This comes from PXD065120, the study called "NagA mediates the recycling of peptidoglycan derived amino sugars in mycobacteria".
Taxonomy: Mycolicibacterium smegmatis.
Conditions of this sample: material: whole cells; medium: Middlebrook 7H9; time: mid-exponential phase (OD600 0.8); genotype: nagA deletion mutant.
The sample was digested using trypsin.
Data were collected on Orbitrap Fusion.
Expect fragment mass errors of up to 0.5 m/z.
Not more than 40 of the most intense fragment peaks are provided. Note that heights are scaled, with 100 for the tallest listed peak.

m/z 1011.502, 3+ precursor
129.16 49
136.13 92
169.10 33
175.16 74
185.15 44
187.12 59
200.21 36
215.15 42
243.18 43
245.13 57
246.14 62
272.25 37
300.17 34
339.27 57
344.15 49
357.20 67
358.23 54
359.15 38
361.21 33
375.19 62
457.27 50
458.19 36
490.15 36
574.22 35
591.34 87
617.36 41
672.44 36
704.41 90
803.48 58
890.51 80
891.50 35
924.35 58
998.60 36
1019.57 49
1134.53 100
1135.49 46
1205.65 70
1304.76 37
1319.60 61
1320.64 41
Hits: {"ELNLM[Oxidation]TTKPFLYVFNADESVLTDEAR": "very high, 99%"}
Modifications: oxidation on M5 | Elemental formula: C135H210N32O45S | Share of listed intensity explained: 61% | Bonds covered: 16 of 25 | From protein: Ribosome-binding ATPase YchF (ychF, A0R2T0) | Residues: 193-218 | Precursor neutral mass: 3031.484 Da
Peak annotations: 136.13 -> immonium Y, 175.16 -> y1, 215.15 -> a2, 243.18 -> b2, 246.14 -> y2, 357.20 -> b3, 375.19 -> y3, 490.15 -> y4, 591.34 -> y5, 617.36 -> b5, 704.41 -> y6, 803.48 -> y7, 890.51 -> y8, 891.50 -> y8 13C, 1019.57 -> y9, 1134.53 -> y10, 1135.49 -> y10 13C, 1205.65 -> y11, 1304.76 -> b11, 1319.60 -> y12, 1320.64 -> y12 13C